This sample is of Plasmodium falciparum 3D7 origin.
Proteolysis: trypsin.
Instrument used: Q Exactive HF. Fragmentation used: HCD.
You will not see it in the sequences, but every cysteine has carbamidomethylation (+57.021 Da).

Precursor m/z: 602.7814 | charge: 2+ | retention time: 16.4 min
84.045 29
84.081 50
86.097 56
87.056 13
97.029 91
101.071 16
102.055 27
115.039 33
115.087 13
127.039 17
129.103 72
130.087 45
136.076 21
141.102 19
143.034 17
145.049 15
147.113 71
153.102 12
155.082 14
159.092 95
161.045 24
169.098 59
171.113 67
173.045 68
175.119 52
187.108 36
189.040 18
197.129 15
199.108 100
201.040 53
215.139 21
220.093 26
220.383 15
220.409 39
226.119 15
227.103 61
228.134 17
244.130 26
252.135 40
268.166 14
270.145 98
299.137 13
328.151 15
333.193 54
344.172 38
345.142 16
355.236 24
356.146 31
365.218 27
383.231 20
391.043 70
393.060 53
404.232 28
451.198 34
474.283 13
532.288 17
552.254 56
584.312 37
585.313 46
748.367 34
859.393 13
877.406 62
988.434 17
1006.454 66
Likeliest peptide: TPEESEQAWK - firm
Modified residues: none; Calculated monoisotopic mass: 1203.5408 Da; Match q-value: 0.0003; Species: Plasmodium falciparum; Residues the ladder does not order: S5-E6
Peak labels:
ion	m/z
y1+	147.11
y2+	333.19
y3+	404.23
y4+	532.29
y6+	748.37
y7+	877.41
y8+	1006.45
y9++	552.25
b2+	199.11
b3+	328.15
y1-H2O+	129.10
y1-NH3+	130.09
y7-H2O+	859.39
y8-H2O+	988.43
a2+	171.11
int SEQ	345.14
int PEE	356.15
E-H2O immonium	84.05
K-NH3 immonium	84.08
Q immonium	101.07
E immonium	102.06
W immonium	159.09